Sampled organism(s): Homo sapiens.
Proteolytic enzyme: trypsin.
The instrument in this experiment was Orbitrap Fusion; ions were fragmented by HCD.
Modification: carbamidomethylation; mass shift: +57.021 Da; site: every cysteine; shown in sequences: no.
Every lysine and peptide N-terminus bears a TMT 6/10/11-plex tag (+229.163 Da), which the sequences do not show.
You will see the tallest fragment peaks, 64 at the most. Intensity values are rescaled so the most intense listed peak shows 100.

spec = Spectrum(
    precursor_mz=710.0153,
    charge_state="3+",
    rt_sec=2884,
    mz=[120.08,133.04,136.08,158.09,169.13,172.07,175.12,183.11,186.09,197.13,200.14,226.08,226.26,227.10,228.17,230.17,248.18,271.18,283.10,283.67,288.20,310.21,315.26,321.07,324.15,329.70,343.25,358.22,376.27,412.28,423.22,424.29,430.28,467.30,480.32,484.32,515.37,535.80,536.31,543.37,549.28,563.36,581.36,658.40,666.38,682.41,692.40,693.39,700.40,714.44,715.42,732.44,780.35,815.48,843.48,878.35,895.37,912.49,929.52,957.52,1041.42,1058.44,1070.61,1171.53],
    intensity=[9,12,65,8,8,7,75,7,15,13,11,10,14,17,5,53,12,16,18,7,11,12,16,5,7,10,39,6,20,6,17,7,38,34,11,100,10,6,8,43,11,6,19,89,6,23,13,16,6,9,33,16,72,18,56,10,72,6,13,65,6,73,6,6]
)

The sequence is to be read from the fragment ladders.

The precursor has m/z 710.0153 and charge 3+, which gives a neutral mass of 2127.024 Da.

The y ladder begins at 19.018 (water plus a proton) and is read from the C-terminus:
y1 175.12: +156.10 = R
y2 288.20: +113.08 = L/I
y4 549.28: +261.08 = a gap that may be C(+57.02) + T, or M(+15.99) + N (this step gives no order)
y6 780.35: +231.07 = a gap that may be A + C(+57.02) (this step gives no order)
y7 895.37: +115.02 = maybe D
y8 1058.44: +163.07 = Y
y9 1171.53: +113.09 = L/I
Gap from the last y ion to MH+: 956.50 = a gap, not read here

In the b series, reading runs from the N-terminus and begins at a proton (1.007):
b1 343.25: +342.24 = L/I with the terminal +229.16
b2 430.28: +87.03 = S
b3 543.37: +113.09 = L/I
b4 658.40: +115.03 = D
b5 715.42: +57.02 = G
b6 843.48: +128.06 = Q
b7 957.52: +114.04 = N
b8 1070.61: +113.09 = L/I

Together the steps give LSLDGQNLY[115.02][231.07][261.08]LR, with each open stretch written as its mass. Each L may be isoleucine.

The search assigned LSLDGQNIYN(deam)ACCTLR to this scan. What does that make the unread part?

The gap of 115.02 is N(deam), calculated 115.027.
The gap of 231.07 is AC(cam), calculated 231.068.
The gap of 261.08 is C(cam)T, calculated 261.078.
Calculated mass 2127.029 Da; observed 2127.024 Da.

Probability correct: 0.99
Fragment ions:
133.04 → immonium C(cam)
136.08 → immonium Y
158.09 → y1-NH3
175.12 → y1
186.09 → internal GQ
230.17 → cleaved tag
271.18 → y2-NH3
288.20 → y2
315.26 → a1
321.07 → internal CC
343.25 → b1
412.28 → b2-H2O
430.28 → b2
515.37 → a3
543.37 → b3
549.28 → y4
658.40 → b4
715.42 → b5
780.35 → y6
815.48 → a6
843.48 → b6
878.35 → y7-NH3
895.37 → y7
929.52 → a7
957.52 → b7
1058.44 → y8
1070.61 → b8
1171.53 → y9